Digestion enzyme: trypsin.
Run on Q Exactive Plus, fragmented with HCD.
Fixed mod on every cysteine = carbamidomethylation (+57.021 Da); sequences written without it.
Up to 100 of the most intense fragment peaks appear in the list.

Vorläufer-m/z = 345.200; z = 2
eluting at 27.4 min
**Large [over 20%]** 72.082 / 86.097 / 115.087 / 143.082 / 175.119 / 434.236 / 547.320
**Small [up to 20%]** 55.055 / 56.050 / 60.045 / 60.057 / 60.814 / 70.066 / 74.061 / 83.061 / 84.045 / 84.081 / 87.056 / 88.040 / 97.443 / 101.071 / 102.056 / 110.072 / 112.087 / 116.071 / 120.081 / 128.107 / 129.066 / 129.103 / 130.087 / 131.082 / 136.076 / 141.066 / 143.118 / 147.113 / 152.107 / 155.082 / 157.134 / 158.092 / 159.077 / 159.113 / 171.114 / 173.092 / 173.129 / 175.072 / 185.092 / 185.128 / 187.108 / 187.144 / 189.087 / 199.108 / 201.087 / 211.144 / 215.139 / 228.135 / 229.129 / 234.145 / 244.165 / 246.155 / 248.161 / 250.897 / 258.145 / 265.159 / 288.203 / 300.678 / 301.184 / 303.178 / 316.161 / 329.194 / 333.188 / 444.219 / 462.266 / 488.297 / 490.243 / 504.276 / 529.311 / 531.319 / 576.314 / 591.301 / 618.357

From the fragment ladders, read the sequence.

The precursor's neutral mass is 688.385 Da, given m/z 345.200 and charge 2+.

From a start of water plus a proton (19.018), the y ions read from the C-terminal end:
y1 175.119: +156.101 = R
y2 246.155: +71.036 = A
y3 333.188: +87.033 = S
y4 434.236: +101.048 = T
y5 547.320: +113.084 = L/I
y6 618.357: +71.037 = A
Last y ion to whole peptide (MH+): 71.04 = A

Calculated mass 688.387 Da; matched peptide AALTSAR. The ladders do not distinguish L from I.

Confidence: confident
Fragment annotation:
60.045: S immonium
74.061: T immonium
86.097: L/I immonium
112.087: R-17 immonium
115.087: a2
131.082: int. SA-28
141.066: int. SA-18
143.082: b2
157.134: int. AL-28
158.092: y1-17
159.077: int. SA
175.119: y1
185.128: int. AL
187.144: int. LT-28
189.087: int. TS
215.139: int. LT
229.129: y2-17
246.155: y2
265.159: y5-18(2+)
300.678: y6-18(2+)
316.161: y3-17
333.188: y3
434.236: y4
529.311: y5-18
547.320: y5
618.357: y6